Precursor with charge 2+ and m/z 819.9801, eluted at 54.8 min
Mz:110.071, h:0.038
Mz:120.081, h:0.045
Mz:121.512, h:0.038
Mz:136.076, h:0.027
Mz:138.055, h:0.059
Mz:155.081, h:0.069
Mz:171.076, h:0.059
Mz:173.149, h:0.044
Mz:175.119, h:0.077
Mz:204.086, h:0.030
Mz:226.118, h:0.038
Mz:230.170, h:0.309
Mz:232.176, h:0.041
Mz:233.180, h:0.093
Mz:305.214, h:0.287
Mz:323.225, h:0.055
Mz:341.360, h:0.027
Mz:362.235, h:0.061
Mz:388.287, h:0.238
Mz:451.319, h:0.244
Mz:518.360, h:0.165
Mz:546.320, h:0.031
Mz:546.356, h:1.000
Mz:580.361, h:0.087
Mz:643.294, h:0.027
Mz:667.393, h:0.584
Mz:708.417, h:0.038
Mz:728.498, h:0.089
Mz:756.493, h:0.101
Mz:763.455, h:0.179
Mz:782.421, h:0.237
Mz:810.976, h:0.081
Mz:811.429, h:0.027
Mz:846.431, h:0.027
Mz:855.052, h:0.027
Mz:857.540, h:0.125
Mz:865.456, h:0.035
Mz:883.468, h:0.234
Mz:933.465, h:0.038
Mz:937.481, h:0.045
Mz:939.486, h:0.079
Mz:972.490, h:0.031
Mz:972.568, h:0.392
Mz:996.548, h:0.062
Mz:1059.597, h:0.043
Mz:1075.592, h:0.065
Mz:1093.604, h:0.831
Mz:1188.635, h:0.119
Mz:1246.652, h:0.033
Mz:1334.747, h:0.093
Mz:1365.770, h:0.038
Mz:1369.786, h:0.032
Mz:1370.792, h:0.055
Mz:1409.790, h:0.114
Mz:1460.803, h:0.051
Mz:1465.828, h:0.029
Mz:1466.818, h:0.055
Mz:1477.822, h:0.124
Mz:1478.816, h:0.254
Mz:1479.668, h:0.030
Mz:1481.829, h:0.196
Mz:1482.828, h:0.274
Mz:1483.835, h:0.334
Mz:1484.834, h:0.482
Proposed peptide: [Acetyl]-AK[TMTpro]PLTDSEK[TMTpro]
Certainty: 99%
Mass error: -1.8 ppm
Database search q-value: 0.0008
Protein match: Glycogen phosphorylase, brain form (PYGB, P11216)
Position in protein: 2-10
Taxon: Homo sapiens
Assigned peaks:
| m/z | ion |
|---|---|
| 305.214 | whole tag |
| 451.319 | y1 |
| 518.360 | a2 |
| 546.356 | b2 |
| 580.361 | y2 |
| 643.294 | int. PLTDSE |
| 667.393 | y3 |
| 728.498 | a4 |
| 756.493 | b4 |
| 763.455 | y8^2 |
| 782.421 | y4 |
| 810.976 | prec-H2O^2 |
| 857.540 | b5 |
| 865.456 | y5-H2O |
| 883.468 | y5 |
| 972.568 | b6 |
| 996.548 | y6 |
| 1059.597 | b7 |
| 1075.592 | y7-H2O |
| 1093.604 | y7 |
| 1188.635 | b8 |

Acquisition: Sample from Homo sapiens. The digesting enzyme was trypsin. Instrument and fragmentation method: Orbitrap Exploris 480, HCD.